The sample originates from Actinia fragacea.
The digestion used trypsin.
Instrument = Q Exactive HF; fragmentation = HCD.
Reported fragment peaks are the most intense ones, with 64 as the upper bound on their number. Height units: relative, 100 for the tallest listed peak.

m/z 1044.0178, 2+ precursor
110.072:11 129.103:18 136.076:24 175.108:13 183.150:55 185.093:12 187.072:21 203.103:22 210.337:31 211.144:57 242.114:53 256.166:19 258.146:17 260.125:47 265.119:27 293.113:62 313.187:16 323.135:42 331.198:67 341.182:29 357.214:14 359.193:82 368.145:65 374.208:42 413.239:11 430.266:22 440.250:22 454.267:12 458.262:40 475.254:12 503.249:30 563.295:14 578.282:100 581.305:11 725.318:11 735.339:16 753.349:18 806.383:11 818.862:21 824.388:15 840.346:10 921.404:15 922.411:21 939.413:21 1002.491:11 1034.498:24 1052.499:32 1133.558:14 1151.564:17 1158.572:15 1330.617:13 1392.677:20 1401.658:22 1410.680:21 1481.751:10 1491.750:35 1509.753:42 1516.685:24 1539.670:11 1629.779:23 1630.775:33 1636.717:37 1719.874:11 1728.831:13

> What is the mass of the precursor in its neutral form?
The m/z less the proton mass (1.00728), all multiplied by 2, is 2086.021 Da.

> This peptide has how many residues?
Residue count: 21.

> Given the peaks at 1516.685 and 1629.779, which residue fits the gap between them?
The match is leucine or isoleucine (L/I): gap 113.094, residue mass 113.084.

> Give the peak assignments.
368.145 y3 +YEG; 578.282 y5 +PI; 1002.491 y9; 1158.572 y11 +GV; 1330.617 y13 +GD; 1401.658 y14 +A; 1516.685 y15 +D; 1629.779 y16 +L; 1728.831 y17 +V; 203.103 b2 +TT; 260.125 b3 +G; 359.193 b4 +V; 458.262 b5 +V; 1410.680 b15; 1509.753 b16 +V; 1719.874 b18 +PI; 187.072 y2-H2O; 806.383 y16-H2O 2+; 185.093 b2-H2O; 242.114 b3-H2O; 341.182 b4-H2O; 440.250 b5-H2O; 1392.677 b15-H2O; 1491.750 b16-H2O; 175.108 a2; 331.198 a4; 430.266 a5; 1481.751 a16; 183.150 internal PI-CO; 211.144 internal PI; 256.166 internal GVV; 258.146 internal TGV; 265.119 internal YE-CO; 293.113 internal YE; 357.214 internal TGVV; 374.208 internal PIY; 503.249 internal PIYE; 110.072 immonium H; 136.076 immonium Y; 1630.775 y16 iso1

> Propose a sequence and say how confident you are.
TTGVVLDAGDGVTHSVPIYEG 99%

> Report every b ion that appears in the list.
b2, b3, b4, b5, b15, b16 and b18.

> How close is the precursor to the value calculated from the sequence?
The mass error is -0.4 ppm, as the calculated m/z is 1044.0182.